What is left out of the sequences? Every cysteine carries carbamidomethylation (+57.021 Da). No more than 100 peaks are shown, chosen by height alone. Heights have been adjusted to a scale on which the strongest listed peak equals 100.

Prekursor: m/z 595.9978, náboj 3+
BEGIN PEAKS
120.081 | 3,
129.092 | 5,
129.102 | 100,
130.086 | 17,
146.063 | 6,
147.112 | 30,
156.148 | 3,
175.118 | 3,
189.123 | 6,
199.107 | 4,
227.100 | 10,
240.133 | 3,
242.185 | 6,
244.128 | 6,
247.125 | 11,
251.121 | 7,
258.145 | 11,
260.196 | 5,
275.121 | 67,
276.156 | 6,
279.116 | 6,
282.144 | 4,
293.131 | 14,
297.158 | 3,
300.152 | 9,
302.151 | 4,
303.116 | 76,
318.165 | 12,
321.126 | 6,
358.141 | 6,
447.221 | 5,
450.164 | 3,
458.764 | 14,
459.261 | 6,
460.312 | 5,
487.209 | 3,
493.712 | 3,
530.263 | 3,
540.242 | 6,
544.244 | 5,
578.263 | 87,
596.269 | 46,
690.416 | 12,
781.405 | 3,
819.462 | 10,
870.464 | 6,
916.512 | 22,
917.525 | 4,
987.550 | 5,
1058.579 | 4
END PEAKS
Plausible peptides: {"LKDQDKAAPEMVSLLK": "99%"}
Share of listed intensity explained: 36%
Source protein: Glutaryl-CoA dehydrogenase, mitochondrial (GCDH, Q92947)
Organism: Homo sapiens
Precursor neutral mass: 1784.972 Da
Interpreted peaks:
mz,ion
129.102,y1-18
130.086,y1-17
147.112,y1
240.133,int AAP
242.185,b2
260.196,y2
358.141,int PEM
458.764,y8^2
460.312,y4
487.209,int KDQD
544.244,int PEMVS
690.416,y6
819.462,y7
870.464,b8
916.512,y8
987.550,y9
1058.579,y10

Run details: Species sampled: Homo sapiens. Recorded for this sample: run type: fraction series; material: kidney cortex biopsy, pooled; fraction: gel slice 15. The proteins had been digested by trypsin. Instrument of acquisition: Q Exactive HF.